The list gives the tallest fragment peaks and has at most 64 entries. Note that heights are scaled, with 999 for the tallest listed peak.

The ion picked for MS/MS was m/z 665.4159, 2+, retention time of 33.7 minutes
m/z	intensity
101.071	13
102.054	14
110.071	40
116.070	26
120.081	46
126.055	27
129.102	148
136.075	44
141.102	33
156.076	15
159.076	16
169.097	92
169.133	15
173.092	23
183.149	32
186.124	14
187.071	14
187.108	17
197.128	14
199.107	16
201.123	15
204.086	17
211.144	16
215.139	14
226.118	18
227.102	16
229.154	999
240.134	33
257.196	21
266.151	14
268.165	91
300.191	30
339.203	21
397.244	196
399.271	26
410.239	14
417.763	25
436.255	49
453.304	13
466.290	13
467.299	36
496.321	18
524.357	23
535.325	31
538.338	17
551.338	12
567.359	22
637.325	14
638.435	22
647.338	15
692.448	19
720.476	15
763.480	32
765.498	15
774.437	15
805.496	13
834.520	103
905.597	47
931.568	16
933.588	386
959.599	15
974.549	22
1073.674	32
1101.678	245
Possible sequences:
- KKAAPAVPAVPAPI: near certain, 99%
Mods: none | Theoretical neutral mass: 1328.8180 Da | Mass error: -0.6 ppm | Matched intensity: 75% | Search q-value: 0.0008
Identified fragments:
m/z 229.154: y2 +PI
m/z 300.191: y3 +A
m/z 397.244: y4 +P
m/z 931.568: y10
m/z 257.196: b2 +KK
m/z 399.271: b4 +AA
m/z 496.321: b5 +P
m/z 567.359: b6 +A
m/z 763.480: b8 +VP
m/z 834.520: b9 +A
m/z 417.763: b9^2
m/z 933.588: b10 +V
m/z 467.299: b10^2
m/z 1101.678: b12 +PA
m/z 551.338: b12^2
m/z 211.144: y2-18
m/z 905.597: a10
m/z 141.102: int AP-28
m/z 169.097: int AP
m/z 169.133: int VP-28
m/z 197.128: int VP
m/z 240.134: int AAP
m/z 266.151: int PAP
m/z 268.165: int PAV
m/z 339.203: int APAV
m/z 436.255: int PAVPA
m/z 535.325: int PAVPAV

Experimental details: Source species: Diaphorina citri. Peptides extracted with phenol, chloroform/methanol or TCA/acetone methods, separated by centrifugal ultrafiltration, desalted, and analysed by high-resolution LC-MS/MS on an Orbitrap Fusion Lumos. The experiment did not involve protease digestion of the sample. The experiment used Orbitrap Fusion Lumos as its mass spectrometer.